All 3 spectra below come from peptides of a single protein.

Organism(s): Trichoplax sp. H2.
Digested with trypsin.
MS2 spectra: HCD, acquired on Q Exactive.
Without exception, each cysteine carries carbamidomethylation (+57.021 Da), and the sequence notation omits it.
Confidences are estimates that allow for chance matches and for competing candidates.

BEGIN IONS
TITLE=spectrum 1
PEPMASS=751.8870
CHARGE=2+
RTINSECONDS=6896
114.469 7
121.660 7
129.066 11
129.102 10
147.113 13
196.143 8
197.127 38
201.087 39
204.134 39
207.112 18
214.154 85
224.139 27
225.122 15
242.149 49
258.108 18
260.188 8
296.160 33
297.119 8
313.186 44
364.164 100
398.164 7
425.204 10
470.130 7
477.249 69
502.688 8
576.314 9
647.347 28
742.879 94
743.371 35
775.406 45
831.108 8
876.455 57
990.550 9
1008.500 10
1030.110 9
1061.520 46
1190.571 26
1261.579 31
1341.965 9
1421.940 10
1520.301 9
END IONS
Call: QLAEGQTGAAVICGK
Match probability: 99%
Other possibilities: nothing close
Explained peaks:
* 364.16 = y(3)+
* 742.88 = parent-H2O++
* 214.15 = a(2)+
* 477.25 = y(4)+
* 876.46 = y(9)+
* 242.15 = b(2)+
* 1061.52 = y(11)+
* 775.41 = y(8)+
* 313.19 = b(3)+
* 204.13 = y(2)+
* 201.09 = AE internal
* 743.37 = parent-NH3++
* 296.16 = b(3)-NH3+
* 647.35 = y(6)+
* 224.14 = b(2)-H2O+
* 1190.57 = y(12)+
* 258.11 = AEG internal
* 225.12 = b(2)-NH3+
* 147.11 = y(1)+
* 129.07 = GA internal
* 129.10 = y(1)-H2O+
* 1008.50 = b(11)-H2O+
* 425.20 = b(4)-NH3+
* 576.31 = y(5)+

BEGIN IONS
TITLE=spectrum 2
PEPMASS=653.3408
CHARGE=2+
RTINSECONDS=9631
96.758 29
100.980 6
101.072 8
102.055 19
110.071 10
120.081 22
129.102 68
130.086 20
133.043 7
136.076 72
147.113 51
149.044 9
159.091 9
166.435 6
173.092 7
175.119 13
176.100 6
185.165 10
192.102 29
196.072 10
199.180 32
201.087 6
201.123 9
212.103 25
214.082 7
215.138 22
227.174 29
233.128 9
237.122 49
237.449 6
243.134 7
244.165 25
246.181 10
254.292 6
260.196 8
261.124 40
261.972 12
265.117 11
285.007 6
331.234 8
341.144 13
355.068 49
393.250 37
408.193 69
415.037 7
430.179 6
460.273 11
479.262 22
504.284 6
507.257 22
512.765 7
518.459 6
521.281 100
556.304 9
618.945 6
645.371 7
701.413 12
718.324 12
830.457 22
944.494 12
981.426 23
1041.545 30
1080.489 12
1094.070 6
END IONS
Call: YTPNELQELAK
Match probability: 99%
Other possibilities: nothing close
Explained peaks:
* 521.28 = y(9)++
* 136.08 = imm Y
* 129.10 = y(1)-H2O+
* 147.11 = y(1)+
* 237.12 = a(2)+
* 1041.55 = y(9)+
* 830.46 = y(7)+
* 130.09 = y(1)-NH3+
* 102.06 = imm E
* 341.14 = PNE internal
* 701.41 = y(6)+
* 718.32 = b(6)+
* 944.49 = y(8)+
* 265.12 = b(2)+
* 460.27 = y(4)+
* 201.12 = y(2)-NH3+
* 331.23 = y(3)+
* 101.07 = imm Q
* 512.77 = y(9)-NH3++

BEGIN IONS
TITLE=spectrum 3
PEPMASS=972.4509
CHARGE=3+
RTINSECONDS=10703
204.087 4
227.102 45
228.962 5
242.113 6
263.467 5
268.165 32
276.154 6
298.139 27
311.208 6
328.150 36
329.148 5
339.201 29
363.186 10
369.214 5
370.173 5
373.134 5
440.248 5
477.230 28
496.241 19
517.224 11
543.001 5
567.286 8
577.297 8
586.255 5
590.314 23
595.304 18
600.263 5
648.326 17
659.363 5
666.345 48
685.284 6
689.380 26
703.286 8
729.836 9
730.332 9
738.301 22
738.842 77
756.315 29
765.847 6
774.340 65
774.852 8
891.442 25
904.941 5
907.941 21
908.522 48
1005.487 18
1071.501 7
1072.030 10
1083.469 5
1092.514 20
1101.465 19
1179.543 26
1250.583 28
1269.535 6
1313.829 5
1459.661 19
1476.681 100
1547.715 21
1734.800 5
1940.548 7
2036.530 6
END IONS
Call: STAQEDAAPETPAVAPEASSNSDVLNSEK
Match probability: 99%
Other possibilities: nothing close
Explained peaks:
* 1476.68 = y(14)+
* 738.84 = y(14)++
* 227.10 = PE internal
* 328.15 = PET internal
* 268.17 = PAV internal
* 339.20 = PAVA internal
* 756.32 = b(8)-H2O+
* 477.23 = y(4)+
* 1250.58 = y(12)+
* 298.14 = APE internal
* 1179.54 = y(11)+
* 689.38 = y(6)+
* 891.44 = y(8)+
* 590.31 = y(5)+
* 1547.72 = y(15)+
* 907.94 = y(18)++
* 1092.51 = y(10)+
* 1459.66 = y(14)-NH3+
* 1101.47 = b(11)+
* 496.24 = PETPA internal
* 1005.49 = y(9)+
* 595.30 = PETPAV internal
* 517.22 = b(5)+
* 363.19 = y(3)+
* 730.33 = y(14)-NH3++
* 729.84 = y(14)-H2O++
* 703.29 = b(7)+
* 1071.50 = y(21)++
* 276.15 = y(2)+
* 242.11 = b(3)-H2O+
* 765.85 = y(15)-NH3++
* 370.17 = b(4)-H2O+
* 369.21 = TPAV internal
* 373.13 = QED internal

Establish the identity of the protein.
Uncharacterized protein (TRIADDRAFT_33763, B3SD55, Trichoplax adhaerens).

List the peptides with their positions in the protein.
QLAEGQTGAAVICGK (111-125), STAQEDAAPETPAVAPEASSNSDVLNSEK (424-452), YTPNELQELAK (491-501).

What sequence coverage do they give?
The covered part amounts to 55 of 509 residues (11%).